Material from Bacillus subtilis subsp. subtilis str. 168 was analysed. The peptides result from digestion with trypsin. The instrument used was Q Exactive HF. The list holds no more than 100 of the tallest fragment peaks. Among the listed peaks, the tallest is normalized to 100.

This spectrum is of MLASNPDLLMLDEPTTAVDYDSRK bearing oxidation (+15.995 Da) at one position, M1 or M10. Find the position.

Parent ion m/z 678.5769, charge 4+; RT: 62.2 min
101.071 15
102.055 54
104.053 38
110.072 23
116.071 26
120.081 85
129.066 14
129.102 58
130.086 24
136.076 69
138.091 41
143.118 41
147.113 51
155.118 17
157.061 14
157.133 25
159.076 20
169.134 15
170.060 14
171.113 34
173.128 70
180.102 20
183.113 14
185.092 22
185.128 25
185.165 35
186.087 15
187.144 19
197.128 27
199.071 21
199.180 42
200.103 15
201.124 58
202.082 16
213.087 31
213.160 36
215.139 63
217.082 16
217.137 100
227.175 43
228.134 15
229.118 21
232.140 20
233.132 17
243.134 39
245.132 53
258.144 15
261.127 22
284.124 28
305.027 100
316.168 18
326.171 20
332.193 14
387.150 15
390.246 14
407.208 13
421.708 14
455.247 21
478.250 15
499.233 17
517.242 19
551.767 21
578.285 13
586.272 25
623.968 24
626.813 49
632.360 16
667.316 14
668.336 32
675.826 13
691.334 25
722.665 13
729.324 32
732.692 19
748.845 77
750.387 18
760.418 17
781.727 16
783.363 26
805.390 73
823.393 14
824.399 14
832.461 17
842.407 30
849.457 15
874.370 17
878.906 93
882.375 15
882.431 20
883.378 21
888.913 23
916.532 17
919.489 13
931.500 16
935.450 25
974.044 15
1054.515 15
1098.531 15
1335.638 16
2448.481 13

M10, not M1, is consistent with b2 at 245.132, b7 at 729.324 and y15²⁺ at 878.906. Site = M10; peptide = MLASNPDLLM(ox)LDEPTTAVDYDSRK.

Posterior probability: 99%
Peak assignments:
m/z 147.113: y1
m/z 390.246: y3
m/z 668.336: y5
m/z 783.363: y6
m/z 882.431: y7
m/z 1054.515: y9
m/z 578.285: y10²⁺
m/z 626.813: y11²⁺
m/z 691.334: y12²⁺
m/z 748.845: y13²⁺
m/z 805.390: y14²⁺
m/z 878.906: y15²⁺
m/z 586.272: y15³⁺
m/z 935.450: y16²⁺
m/z 623.968: y16³⁺
m/z 245.132: b2
m/z 316.168: b3
m/z 517.242: b5
m/z 729.324: b7
m/z 842.407: b8
m/z 129.102: y1-H2O
m/z 130.086: y1-NH3
m/z 499.233: b5-H2O
m/z 824.399: b8-H2O
m/z 217.137: a2
m/z 326.171: int. PDL
m/z 102.055: E immonium
m/z 104.053: M immonium
m/z 136.076: Y immonium